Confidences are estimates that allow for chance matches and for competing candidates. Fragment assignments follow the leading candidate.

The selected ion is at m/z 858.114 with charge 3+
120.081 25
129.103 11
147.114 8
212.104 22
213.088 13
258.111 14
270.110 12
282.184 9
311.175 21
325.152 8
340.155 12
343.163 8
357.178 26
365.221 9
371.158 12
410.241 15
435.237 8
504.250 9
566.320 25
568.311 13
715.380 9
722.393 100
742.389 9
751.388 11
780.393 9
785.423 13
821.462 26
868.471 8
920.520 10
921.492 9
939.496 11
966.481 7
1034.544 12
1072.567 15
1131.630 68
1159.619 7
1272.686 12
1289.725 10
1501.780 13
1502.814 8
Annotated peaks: 147.11 y_1 +K; 722.39 y_6; 821.46 y_7 +V; 1131.63 y_10 +PNV; 566.32 y_10++; 1501.78 y_14; 751.39 y_14++; 258.11 b_2 +QE; 357.18 b_3 +V; 504.25 b_4 +F; 785.42 b_7 +PIA; 129.10 y_1-H2O; 1272.69 y_12-NH3; 742.39 y_14-H2O++; 340.16 b_3-NH3; 868.47 b_8-H2O; 939.50 b_9-H2O; 212.10 internal-NP; 213.09 internal-PD; 270.11 internal-PDG; 282.18 internal-PIA; 311.18 internal-PNV; 371.16 internal-PDGT; 410.24 internal-PNVV; 568.31 internal-PIATAN; 120.08 Imm-F
Assignment: QEVFPIATANPDGTPNVVPMTFVK
Conf.: high, 90%
Calculated mass: 2571.3043 Da; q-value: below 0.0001; Protein: Pyridoxal 5'-phosphate synthase (DEACI_2119, A0A8S0X1T7); Location: 15-38; Organism: Acididesulfobacillus acetoxydans; Measured neutral mass: 2571.320 Da; Stretches of unproven order: Q1-E2, P5-A7, T8-N10, P11-T14, P15-V17, P19-V23

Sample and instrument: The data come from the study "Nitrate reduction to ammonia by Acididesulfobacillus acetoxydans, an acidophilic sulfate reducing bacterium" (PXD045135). This one is from Acididesulfobacillus acetoxydans. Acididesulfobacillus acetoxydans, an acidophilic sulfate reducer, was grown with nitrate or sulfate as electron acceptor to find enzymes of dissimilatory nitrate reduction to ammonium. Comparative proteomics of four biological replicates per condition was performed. Recorded for this sample: strain: DSM 29876; material: cells; medium: anoxic basal medium with glycerol and yeast extract; time: mid-exponential phase; treatment: sulfate as electron acceptor (20 mM sulfate). Protease for the digest: trypsin. The peptide ions were fragmented by HCD; the mass spectrometer was Orbitrap Exploris 480.